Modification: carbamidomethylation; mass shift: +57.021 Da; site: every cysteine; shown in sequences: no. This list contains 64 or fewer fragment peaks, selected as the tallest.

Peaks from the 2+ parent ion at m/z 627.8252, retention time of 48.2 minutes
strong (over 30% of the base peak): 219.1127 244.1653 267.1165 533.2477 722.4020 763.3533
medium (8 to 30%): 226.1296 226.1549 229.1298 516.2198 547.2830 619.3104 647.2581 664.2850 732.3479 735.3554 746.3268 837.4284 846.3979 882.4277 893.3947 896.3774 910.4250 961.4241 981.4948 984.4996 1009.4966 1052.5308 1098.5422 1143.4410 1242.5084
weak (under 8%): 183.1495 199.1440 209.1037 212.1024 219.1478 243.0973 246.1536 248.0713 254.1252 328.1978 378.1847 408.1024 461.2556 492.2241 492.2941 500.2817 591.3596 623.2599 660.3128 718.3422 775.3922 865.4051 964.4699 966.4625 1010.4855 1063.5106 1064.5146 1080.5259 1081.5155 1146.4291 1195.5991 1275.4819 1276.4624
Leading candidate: RNFDMVFVAR (prob. 99%)
Modified residues: none
Calculated mass: 1253.6339 Da
Precursor error: +1.5 ppm
Intensity explained: 48%
Bonds covered: 9 of 9
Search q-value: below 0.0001
Source protein: DUF4139 domain-containing protein (LMXM_29_0930, E9B0M2)
Taxon: Leishmania mexicana
Measured neutral mass: 1253.636 Da
Fragment annotation: y2-NH3 at 229.1298 | y2 at 246.1536 | b2-NH3 at 254.1252 | y3-NH3 at 328.1978 | internal-MVF at 378.1847 | y4 at 492.2941 | b4-NH3 at 516.2198 | b4 at 533.2477 | y5 at 591.3596 | p-NH3²⁺ at 619.3104 | b5-NH3 at 647.2581 | b5 at 664.2850 | y6 at 722.4020 | b6-NH3 at 746.3268 | b6 at 763.3533 | y7 at 837.4284 | a7 at 882.4277 | b7-NH3 at 893.3947 | b7 at 910.4250 | a8 at 981.4948 | y8 at 984.4996 | b8 at 1009.4966 | a9 at 1052.5308 | b9-NH3 at 1063.5106 | b9-NH3+i at 1064.5146 | b9 at 1080.5259 | y9-NH3 at 1081.5155 | y9 at 1098.5422

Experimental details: Organism of origin: Leishmania mexicana MHOM/GT/2001/U1103. The proteins underwent trypsin digestion. How were the spectra acquired? On Q Exactive, using HCD.